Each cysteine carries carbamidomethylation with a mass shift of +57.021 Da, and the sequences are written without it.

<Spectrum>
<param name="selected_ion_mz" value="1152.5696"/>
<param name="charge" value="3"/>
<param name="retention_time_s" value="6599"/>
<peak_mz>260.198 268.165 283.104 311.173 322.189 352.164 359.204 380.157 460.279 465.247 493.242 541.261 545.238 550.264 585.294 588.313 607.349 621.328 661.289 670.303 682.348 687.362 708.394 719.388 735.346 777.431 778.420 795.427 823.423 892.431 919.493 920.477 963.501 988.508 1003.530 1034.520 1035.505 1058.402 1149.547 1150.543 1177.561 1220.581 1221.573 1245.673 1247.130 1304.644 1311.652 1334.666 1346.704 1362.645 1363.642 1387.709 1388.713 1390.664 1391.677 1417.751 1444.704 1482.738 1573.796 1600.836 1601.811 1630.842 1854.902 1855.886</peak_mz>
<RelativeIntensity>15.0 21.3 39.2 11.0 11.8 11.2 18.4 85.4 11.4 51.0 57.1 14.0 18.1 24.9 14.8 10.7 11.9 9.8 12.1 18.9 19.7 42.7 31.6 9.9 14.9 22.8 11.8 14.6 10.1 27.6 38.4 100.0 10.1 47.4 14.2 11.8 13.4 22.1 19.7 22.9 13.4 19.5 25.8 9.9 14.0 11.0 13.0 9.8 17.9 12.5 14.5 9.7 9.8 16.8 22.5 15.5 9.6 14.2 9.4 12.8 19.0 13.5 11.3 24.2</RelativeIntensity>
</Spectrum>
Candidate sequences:
- ANGGPLGE(-h2o)GLDPLHPGGAFDPLGLADDPDTFAELK (prob. 0.30)
Neutral mass: 3454.687 Da
Peak annotations: y8 (920.477); b5-NH3 (380.157); b6-NH3 (493.242); b4-NH3 (283.104); y6 (708.394); y11 (1221.573); b7-NH3 (550.264); y10 (1150.543); y13 (1391.677); int GPL (268.165); y15 (1601.811); int PGGAFD (545.238); y2 (260.198); b9 (735.346); y24^2 (1247.130); y9 (1035.505); b8-NH3 (661.289); y5 (607.349); y4 (460.279); b20 (1854.902); y25^2 (1304.644); y7 (823.423); y12 (1334.666)

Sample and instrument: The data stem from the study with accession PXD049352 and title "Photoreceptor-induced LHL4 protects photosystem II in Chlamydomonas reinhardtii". The sample originates from Chlamydomonas reinhardtii. The digestion used trypsin. The mass spectrometer was Orbitrap Exploris 480.